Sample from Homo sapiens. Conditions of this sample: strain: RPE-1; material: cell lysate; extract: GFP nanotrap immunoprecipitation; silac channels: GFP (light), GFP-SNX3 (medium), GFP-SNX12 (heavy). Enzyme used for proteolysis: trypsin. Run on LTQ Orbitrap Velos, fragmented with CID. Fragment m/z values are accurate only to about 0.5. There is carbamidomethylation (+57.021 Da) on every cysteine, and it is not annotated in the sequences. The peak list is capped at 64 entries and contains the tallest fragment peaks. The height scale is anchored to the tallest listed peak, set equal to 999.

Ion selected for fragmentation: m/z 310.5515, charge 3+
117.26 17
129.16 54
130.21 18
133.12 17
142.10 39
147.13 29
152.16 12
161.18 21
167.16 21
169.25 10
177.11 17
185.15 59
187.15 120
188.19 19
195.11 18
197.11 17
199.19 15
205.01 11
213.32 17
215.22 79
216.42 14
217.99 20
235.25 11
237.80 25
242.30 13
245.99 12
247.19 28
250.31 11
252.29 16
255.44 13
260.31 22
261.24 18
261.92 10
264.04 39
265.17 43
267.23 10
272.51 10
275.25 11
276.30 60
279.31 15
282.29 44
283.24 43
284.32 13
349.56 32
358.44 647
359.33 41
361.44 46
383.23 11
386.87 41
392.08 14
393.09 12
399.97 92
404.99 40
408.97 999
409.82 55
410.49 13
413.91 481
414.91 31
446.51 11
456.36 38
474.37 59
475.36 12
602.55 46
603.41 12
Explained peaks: {"y1+": 147.13, "y2+": 260.31, "y4+": 474.37, "y4++": 237.80, "y5+": 602.55, "y6++": 358.44, "b2+": 215.22, "b4+": 456.36, "y1-H2O+": 129.16, "a2+ or y3++": 187.15, "y4+ isotope": 475.36, "y5+ isotope": 603.41}
Candidates:
* TLLKTIIK, almost certain, 99%
Precursor mass error: +0.6 ppm | Explained intensity: 30% | Cleavages seen: 5 of 7 | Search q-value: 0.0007 | Organism: Homo sapiens | Precursor neutral mass: 928.633 Da | Residues whose order the peaks leave open: T1-L2, T5-I6